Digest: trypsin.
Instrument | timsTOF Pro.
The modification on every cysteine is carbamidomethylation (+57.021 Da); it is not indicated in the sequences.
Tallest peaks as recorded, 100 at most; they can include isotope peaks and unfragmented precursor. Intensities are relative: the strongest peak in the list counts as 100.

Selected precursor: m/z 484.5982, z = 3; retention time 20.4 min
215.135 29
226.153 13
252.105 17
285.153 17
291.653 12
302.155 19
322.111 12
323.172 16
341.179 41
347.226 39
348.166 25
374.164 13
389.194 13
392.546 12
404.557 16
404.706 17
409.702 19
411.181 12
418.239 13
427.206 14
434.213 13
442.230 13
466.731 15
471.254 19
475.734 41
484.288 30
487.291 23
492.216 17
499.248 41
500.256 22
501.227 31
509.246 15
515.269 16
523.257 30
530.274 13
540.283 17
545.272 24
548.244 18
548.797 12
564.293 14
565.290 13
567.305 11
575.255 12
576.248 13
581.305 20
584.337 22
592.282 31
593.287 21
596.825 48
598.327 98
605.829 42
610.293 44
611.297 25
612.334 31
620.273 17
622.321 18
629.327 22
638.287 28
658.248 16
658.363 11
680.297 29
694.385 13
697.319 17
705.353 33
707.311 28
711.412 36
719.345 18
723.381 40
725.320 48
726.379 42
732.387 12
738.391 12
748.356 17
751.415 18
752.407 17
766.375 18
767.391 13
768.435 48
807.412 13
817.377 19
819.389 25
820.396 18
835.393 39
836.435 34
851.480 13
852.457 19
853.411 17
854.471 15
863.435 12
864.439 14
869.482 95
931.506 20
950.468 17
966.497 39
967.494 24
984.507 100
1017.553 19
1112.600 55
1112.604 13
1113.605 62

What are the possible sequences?
ELPKDTGINHSLK
Estimated probability: 0.99

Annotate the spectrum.
y9 = 984.51, y5 = 598.33, y8 = 869.48, y7 = 768.44, y11-NH3(2+) = 596.83, int(PKDTG) = 499.25, int(PKD) = 341.18, y9-H2O = 966.50, y3 = 347.23, y6 = 711.41, int(PKDTGI) = 612.33, a2 = 215.14, y9-H2O+i = 967.49, int(PKDTG)+i = 500.26, y5-NH3 = 581.31, y8-NH3 = 852.46, y7-NH3 = 751.42, int(GIN) = 285.15, int(PKDT) = 442.23, y6-NH3 = 694.39, y10 = 1112.60, y8-H2O = 851.48

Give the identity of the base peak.
For m/z 984.507, the assignment is y9: the last 9 residues (DTGINHSLK), charge 1+.

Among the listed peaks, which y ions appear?
y3, y5, y6, y7, y8, y9 and y10.

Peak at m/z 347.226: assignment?
Assignment for m/z 347.226: y3, i.e. the last 3 residues (SLK), charge 1+.

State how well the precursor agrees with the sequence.
Calculated m/z: 484.5999; error: -3.6 ppm.